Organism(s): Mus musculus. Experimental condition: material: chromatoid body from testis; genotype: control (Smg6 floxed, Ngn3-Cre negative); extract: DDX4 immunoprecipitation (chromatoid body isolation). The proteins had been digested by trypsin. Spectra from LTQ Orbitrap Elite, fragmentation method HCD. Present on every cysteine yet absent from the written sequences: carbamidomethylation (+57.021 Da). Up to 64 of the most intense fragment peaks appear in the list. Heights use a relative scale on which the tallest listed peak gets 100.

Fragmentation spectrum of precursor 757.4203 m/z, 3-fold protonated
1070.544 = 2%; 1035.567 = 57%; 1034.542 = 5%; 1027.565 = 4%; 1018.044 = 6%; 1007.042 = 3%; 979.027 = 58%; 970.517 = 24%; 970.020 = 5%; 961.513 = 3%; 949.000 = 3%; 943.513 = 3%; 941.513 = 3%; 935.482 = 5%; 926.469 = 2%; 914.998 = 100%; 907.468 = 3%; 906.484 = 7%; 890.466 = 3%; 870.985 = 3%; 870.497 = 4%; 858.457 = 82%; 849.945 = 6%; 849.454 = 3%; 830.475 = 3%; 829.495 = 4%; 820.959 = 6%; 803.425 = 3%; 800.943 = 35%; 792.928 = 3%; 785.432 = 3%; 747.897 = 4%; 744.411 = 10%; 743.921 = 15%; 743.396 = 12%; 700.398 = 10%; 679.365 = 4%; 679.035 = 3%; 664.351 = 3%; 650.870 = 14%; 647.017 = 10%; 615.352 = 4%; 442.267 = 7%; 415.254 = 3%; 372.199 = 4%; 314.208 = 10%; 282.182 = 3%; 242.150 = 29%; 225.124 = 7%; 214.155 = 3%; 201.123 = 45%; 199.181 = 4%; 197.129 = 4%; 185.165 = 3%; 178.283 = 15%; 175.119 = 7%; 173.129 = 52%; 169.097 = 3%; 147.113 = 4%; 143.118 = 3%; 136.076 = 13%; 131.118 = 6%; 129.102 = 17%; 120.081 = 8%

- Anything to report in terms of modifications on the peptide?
  No modifications to list.

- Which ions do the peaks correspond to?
  173.129 a2
175.119 y1
201.123 b2
214.155 internal LQ-CO
242.150 internal LQ
314.208 b3
415.254 y7 2+
442.267 b4
615.352 y11 2+
650.870 y12 2+
700.398 y13 2+
743.921 y14 2+
800.943 y15 2+
829.495 y7
849.454 y16-H2O 2+
849.945 y16-NH3 2+
858.457 y16 2+
906.484 y17-NH3 2+
914.998 y17 2+
941.513 b18 2+
970.020 y18-H2O 2+
970.517 b9
979.027 y18 2+
1035.567 y19 2+

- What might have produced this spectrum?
  TVLQIDNSVASALEGINRITR
Conf.: 99%

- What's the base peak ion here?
  The ion observed at m/z 914.998 is y17 2+. It represents the last 17 residues (IDNSVASALEGINRITR), charge 2+.

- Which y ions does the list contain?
  y1, y7, y11, y12, y13, y14, y15, y16, y17, y18 and y19.